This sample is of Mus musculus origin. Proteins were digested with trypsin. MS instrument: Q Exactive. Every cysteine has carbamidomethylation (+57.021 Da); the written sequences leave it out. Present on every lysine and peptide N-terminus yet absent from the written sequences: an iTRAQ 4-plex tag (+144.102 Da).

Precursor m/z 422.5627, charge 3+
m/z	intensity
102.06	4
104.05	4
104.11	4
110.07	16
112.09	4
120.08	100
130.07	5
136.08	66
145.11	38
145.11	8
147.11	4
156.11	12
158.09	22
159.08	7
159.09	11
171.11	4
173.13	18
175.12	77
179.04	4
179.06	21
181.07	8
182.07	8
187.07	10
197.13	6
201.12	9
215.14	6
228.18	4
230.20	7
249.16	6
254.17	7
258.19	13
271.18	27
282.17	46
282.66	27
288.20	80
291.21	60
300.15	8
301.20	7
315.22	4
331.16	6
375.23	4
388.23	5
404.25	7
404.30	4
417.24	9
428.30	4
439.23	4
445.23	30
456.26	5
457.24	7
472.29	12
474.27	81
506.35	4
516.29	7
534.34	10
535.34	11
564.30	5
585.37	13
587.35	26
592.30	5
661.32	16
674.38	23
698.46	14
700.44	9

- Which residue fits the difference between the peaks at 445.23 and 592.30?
  Gap: 147.07 | Match: phenylalanine (F) | Residue mass: 147.07

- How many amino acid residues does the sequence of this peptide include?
  Residues: 9.

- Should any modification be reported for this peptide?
  No, nothing to report.

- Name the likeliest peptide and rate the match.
  HYFSLGEIR
Certainty: 0.99
Competing matches: none

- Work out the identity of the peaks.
  175.12 = y1 | 288.20 = y2 | 417.24 = y3 | 474.27 = y4 | 587.35 = y5 | 674.38 = y6 | 282.17 = b1 | 445.23 = b2 | 592.30 = b3 | 158.09 = y1-NH3 | 271.18 = y2-NH3 | 456.26 = y4-H2O | 457.24 = y4-NH3 | 661.32 = b4-H2O | 331.16 = b4-H2O^2+ | 254.17 = a1 | 564.30 = a3 | 159.08 = int(GE-CO) | 171.11 = int(LG) | 173.13 = int(SL-CO) | 187.07 = int(GE) | 201.12 = int(SL) | 300.15 = int(LGE) | 102.06 = immonium E | 110.07 = immonium H | 112.09 = immonium R-NH3 | 120.08 = immonium F | 136.08 = immonium Y | 145.11 = intact tag

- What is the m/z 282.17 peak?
  The annotation at m/z 282.17 is b1, which stands for the first residue (H), charge 1+.

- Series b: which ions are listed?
  b1, b2 and b3.

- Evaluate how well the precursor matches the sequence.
  Theoretical m/z = 422.5635, thus error = -1.8 ppm.